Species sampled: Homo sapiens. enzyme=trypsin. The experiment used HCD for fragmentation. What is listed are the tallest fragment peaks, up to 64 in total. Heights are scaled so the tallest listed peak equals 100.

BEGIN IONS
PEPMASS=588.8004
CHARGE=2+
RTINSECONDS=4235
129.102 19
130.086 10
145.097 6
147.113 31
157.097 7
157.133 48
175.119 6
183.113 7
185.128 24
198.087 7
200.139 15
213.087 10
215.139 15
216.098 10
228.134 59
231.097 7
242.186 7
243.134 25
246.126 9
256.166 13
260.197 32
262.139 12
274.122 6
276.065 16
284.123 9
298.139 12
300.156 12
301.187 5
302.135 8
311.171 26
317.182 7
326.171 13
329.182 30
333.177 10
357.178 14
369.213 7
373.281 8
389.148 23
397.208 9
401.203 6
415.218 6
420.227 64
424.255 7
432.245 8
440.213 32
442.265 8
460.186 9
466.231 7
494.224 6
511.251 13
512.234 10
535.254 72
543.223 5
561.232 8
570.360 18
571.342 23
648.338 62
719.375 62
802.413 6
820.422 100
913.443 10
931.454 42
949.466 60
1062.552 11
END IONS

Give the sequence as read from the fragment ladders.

At charge 2+, a precursor m/z of 588.8004 gives a neutral mass of 1175.586 Da.

Reading the y ions from the C-terminus, with water plus a proton (19.018) as the start:
y1 147.113: +128.095 = K
y2 260.197: +113.084 = L/I
y3 420.227: +160.030 = C(+57.02)
y4 535.254: +115.027 = D
y5 648.338: +113.084 = L/I
y6 719.375: +71.037 = A
y7 820.422: +101.047 = T
y8 949.466: +129.044 = E
y9 1062.552: +113.086 = L/I
Mass difference, last y ion to MH+: 114.04 = perhaps N, or G + G

Start at 1.007 (a proton) and follow the b series from the N-terminus:
b2 228.134: +227.127 = possibly A + R, or L/I + N, or Q + V
b3 357.178: +129.044 = E

What the steps support is [114.04 Da]LETALDC[+57.0215]LK; they leave the rest open. L = Leu or Ile.

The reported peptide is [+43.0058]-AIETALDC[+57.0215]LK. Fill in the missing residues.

[+43.0058]-A weighs 114.043, for the gap of 114.04.
Whole peptide: calculated 1175.586 Da, measured 1175.586.

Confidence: 0.99
Fragment ions:
y1-H2O: 129.102
y1-NH3: 130.086
y1: 147.113
internal-AL-CO: 157.133
internal-AL: 185.128
a2: 200.139
internal-ET-H2O: 213.087
internal-IE-CO: 215.139
b2: 228.134
internal-ET: 231.097
y2-H2O: 242.186
internal-IE: 243.134
internal-C[+57.0215]L-CO: 246.126
y2: 260.197
internal-C[+57.0215]L: 274.122
internal-DC[+57.0215]: 276.065
internal-ETA-H2O: 284.123
internal-ALD: 300.156
internal-ETA: 302.135
a3: 329.182
b3: 357.178
internal-LDC[+57.0215]: 389.148
internal-TALD: 401.203
internal-IETA: 415.218
y3: 420.227
b4-H2O: 440.213
internal-ALDC[+57.0215]: 460.186
y8-H2O^2: 466.231
b5-H2O: 511.251
y4: 535.254
y5: 648.338
y6: 719.375
y7-H2O: 802.413
y7: 820.422
y8-H2O: 931.454
y8: 949.466
y9: 1062.552